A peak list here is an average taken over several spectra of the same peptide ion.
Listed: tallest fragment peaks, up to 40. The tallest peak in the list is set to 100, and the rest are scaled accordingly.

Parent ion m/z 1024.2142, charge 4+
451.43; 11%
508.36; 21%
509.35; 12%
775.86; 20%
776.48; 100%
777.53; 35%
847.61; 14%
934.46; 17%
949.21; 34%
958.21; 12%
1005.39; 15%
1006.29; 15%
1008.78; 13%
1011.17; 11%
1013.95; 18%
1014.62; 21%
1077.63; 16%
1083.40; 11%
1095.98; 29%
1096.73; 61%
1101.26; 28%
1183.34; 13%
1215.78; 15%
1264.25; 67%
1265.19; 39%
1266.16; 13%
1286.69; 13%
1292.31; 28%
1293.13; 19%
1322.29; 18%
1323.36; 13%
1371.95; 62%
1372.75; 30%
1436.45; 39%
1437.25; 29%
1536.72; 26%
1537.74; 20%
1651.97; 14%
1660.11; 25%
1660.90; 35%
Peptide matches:
#1 (itraq8)-VDTC(cam)AAEFEAHTPYMYSSYDVEC(cam)ESAPNNK(itraq8) - 90%
Modified residues: an iTRAQ 8-plex tag on the N-terminus, carbamidomethylation on C4, carbamidomethylation on C23 and an iTRAQ 8-plex tag on K30
Chemical formula: C162[13C]14H261N43[15N]2O61S3
Calculated monoisotopic mass: 4092.8277 Da
Share of listed intensity explained: 49%
Source protein: Carbamoyl phosphate synthase arginine-specific large chain, chloroplastic (CARB, Q42601)
Location: 620-649
Organism: Arabidopsis thaliana
Order taken from the database: V1-Y14, C23-E24, P27-N29
Assignments:
451.43; 11% "y1"
508.36; 21% "unknown"
509.35; 12% "unknown"
775.86; 20% "unknown"
776.48; 100% "y4"
777.53; 35% "y4 13C"
847.61; 14% "y5"
934.46; 17% "y6"
949.21; 34% "b14^2"
958.21; 12% "unknown"
1005.39; 15% "b15-H2O^2"
1006.29; 15% "unknown"
1008.78; 13% "unknown"
1011.17; 11% "unknown"
1013.95; 18% "unknown"
1014.62; 21% "b15^2"
1077.63; 16% "unknown"
1083.40; 11% "unknown"
1095.98; 29% "b16^2"
1096.73; 61% "unknown"
1101.26; 28% "unknown"
1183.34; 13% "b18^2"
1215.78; 15% "unknown"
1264.25; 67% "b19^2"
1265.19; 39% "unknown"
1266.16; 13% "unknown"
1286.69; 13% "unknown"
1292.31; 28% "unknown"
1293.13; 19% "unknown"
1322.29; 18% "b20^2"
1323.36; 13% "unknown"
1371.95; 62% "b21^2"
1372.75; 30% "unknown"
1436.45; 39% "b22^2"
1437.25; 29% "unknown"
1536.72; 26% "unknown"
1537.74; 20% "unknown"
1651.97; 14% "unknown"
1660.11; 25% "b26^2"
1660.90; 35% "unknown"

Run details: organism=Arabidopsis thaliana. Fragmentation type: CID. Fragments were measured at unit resolution, so match them within 0.5 m/z.